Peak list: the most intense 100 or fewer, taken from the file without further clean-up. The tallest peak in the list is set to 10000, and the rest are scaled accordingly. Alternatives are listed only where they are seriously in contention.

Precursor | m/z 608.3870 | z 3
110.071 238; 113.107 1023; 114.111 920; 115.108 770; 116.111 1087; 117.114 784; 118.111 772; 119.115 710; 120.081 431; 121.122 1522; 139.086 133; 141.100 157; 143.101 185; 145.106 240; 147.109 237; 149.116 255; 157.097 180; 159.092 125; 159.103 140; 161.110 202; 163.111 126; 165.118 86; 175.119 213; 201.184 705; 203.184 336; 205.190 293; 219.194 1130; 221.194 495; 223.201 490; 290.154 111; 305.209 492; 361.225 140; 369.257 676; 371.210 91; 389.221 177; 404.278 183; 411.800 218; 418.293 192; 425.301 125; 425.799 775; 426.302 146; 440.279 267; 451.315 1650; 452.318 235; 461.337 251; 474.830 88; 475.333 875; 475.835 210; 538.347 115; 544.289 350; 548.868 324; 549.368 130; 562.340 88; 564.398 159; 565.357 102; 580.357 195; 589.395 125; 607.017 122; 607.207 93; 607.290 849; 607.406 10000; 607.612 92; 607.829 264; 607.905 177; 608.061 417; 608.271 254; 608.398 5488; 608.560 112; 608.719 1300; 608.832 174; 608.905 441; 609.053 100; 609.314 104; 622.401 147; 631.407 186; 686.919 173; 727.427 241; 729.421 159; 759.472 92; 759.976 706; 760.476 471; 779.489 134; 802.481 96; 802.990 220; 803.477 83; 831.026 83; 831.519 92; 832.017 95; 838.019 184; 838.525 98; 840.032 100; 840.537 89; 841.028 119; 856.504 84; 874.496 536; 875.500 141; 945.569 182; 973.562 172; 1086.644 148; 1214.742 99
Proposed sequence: [iTRAQ8plex]-K[iTRAQ8plex]LVFFEK[iTRAQ8plex] [secure]
Mods: an iTRAQ 8-plex tag on the N-terminus, an iTRAQ 8-plex tag on K1 and an iTRAQ 8-plex tag on K7
Molecular formula: C67[13C]21H143N18[15N]3O19
Calculated mass: 1822.1485 Da
Precursor error: -5.1 ppm
Bond coverage: 6 of 6
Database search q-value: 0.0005
Protein's organism: Phaeodactylum tricornutum
Neutral mass: 1822.139 Da
Labelled peaks:
mz,ion
451.315,y1
580.357,y2
727.427,y3
874.496,y4
973.562,y5
1086.644,y6
369.257,b1^2+
425.799,b2^2+
475.333,b3^2+
548.868,b4^2+
622.401,b5^2+
686.919,b6^2+
562.340,y2-H2O
305.209,cleaved tag
113.107,tag reporter
114.111,tag reporter
115.108,tag reporter
116.111,tag reporter
117.114,tag reporter
118.111,tag reporter
119.115,tag reporter
121.122,tag reporter
426.302,b2^2+ iso1
452.318,y1 iso1
475.835,b3^2+ iso1
549.368,b4^2+ iso1
875.500,y4 iso1

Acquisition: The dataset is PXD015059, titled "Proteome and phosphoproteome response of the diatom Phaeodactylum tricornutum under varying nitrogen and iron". Species of origin: Phaeodactylum tricornutum. Recorded for this sample: material: cells. The peptides come from proteins digested with trypsin. Measured on LTQ Orbitrap Velos.